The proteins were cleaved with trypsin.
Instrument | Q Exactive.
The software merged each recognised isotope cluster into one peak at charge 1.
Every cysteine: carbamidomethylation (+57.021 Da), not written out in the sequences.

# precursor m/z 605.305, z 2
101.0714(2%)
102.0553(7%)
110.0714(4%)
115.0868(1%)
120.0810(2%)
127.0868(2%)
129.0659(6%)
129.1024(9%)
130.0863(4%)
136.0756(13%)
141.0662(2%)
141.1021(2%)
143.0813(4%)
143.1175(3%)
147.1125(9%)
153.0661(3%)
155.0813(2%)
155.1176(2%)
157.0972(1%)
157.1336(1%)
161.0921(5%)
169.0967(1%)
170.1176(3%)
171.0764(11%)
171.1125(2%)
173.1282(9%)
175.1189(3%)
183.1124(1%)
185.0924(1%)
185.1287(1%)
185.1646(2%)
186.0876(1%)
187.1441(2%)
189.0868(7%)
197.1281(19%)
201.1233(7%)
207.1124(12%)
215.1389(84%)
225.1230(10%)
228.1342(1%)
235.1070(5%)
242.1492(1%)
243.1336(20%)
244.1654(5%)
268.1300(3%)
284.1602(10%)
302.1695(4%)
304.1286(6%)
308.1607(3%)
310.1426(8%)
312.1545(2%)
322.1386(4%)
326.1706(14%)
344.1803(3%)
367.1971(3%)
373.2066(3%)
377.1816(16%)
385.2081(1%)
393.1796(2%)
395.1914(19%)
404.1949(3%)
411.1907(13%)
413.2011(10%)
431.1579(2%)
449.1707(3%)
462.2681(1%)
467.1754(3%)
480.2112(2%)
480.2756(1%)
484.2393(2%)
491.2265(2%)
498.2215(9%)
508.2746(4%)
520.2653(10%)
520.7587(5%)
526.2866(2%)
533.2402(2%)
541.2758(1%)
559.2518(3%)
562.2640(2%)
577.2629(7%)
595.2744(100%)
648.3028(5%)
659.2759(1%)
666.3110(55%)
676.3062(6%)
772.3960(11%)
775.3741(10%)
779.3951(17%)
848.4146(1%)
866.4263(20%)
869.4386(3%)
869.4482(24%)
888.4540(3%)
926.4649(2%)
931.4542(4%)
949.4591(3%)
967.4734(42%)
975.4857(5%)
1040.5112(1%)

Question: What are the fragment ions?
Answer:
mz,ion
102.0553,a1
129.1024,y1-H2O
130.0863,y1-NH3
141.1021,internal AP-CO
147.1125,y1
157.0972,internal PS-CO
157.1336,internal LA-CO
161.0921,internal TS-CO
169.0967,internal AP
171.0764,internal TS-H2O
173.1282,internal SL-CO
183.1124,internal SL-H2O
185.0924,internal PS
185.1287,internal LA
189.0868,internal TS
201.1233,internal SL
215.1389,a2
225.1230,b2-H2O
243.1336,b2
284.1602,internal ITS-H2O
302.1695,internal ITS
310.1426,y2
326.1706,b3-H2O
344.1803,b3
373.2066,internal TSLA
393.1796,y3-H2O
411.1907,y3
413.2011,b4-H2O
449.1707,internal PSTM[Dioxidation]
480.2112,y4-H2O
484.2393,y9++
498.2215,y4
526.2866,b5-H2O
577.2629,y5-H2O
595.2744,y5
648.3028,y6-H2O
666.3110,y6
779.3951,y7
848.4146,y8-H2O
866.4263,y8
949.4591,y9-H2O
967.4734,y9

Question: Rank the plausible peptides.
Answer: EITSLAPSTM[Dioxidation]K (0.90)

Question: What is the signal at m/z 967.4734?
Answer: mz=967.4734; ion=y9; description=the last 9 residues (TSLAPSTMK), charge 1+

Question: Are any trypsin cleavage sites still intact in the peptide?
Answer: None.